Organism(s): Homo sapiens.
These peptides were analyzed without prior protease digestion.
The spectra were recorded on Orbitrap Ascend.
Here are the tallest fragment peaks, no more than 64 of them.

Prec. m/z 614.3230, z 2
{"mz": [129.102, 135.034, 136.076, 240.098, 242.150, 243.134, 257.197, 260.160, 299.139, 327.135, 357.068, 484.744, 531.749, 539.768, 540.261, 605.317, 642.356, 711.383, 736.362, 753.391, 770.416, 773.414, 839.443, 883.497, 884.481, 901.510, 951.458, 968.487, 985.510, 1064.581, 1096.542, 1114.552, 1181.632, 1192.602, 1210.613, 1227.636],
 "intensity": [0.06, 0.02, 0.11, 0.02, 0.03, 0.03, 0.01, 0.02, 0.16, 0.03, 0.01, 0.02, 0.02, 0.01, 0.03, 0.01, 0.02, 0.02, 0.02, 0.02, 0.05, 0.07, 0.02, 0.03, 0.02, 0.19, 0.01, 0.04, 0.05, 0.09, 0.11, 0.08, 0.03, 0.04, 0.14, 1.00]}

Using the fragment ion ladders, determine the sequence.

The precursor, m/z 614.3230 with charge state 2+, has neutral mass 1226.631 Da.

The y ladder begins at 19.018 (water plus a proton) and is read from the C-terminus:
y2 260.160: +241.142 = possibly L/I + Q (order not shown)
y ion 773.414: +513.254 = a gap, left open
y ion 901.510: +128.096 = K
y ion 1064.581: +163.071 = Y
Between the last y ion and the whole peptide (MH+): 163.06 = Y

b series | from N-terminus | start H+ (1.007):
b2 327.135: +326.128 = tentatively Y + Y
b ion 711.383: +384.248 = a gap, left open
b ion 839.443: +128.060 = Q
b ion 968.487: +129.044 = E
b ion 1096.542: +128.055 = Q
(MH+ - H2O) less the final b ion: 113.09 = L/I

Between the cleavages of b 711.383 and y 773.414, by the precursor mass: 256.15 = possibly K + Q (order not shown)

These singly charged ions give only part of the sequence: YYK{256.15}QEQL. L stands for leucine or isoleucine, which have the same mass.

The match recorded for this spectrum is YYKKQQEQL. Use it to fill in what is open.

256.15: KQ, 256.154 by calculation
Its calculated mass is 1226.630 Da, and the precursor gives 1226.631.

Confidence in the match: near certain
Identified fragments: 136.076 -> Y immonium; 242.150 -> y2-H2O; 243.134 -> y2-NH3; 260.160 -> y2; 299.139 -> a2; 327.135 -> b2; 484.744 -> b7++; 539.768 -> b8-H2O++; 540.261 -> b8-NH3++; 605.317 -> parent-H2O++; 711.383 -> b5; 773.414 -> y6; 839.443 -> b6; 883.497 -> y7-H2O; 884.481 -> y7-NH3; 901.510 -> y7; 951.458 -> b7-NH3; 968.487 -> b7; 1064.581 -> y8; 1096.542 -> b8; 1227.636 -> parent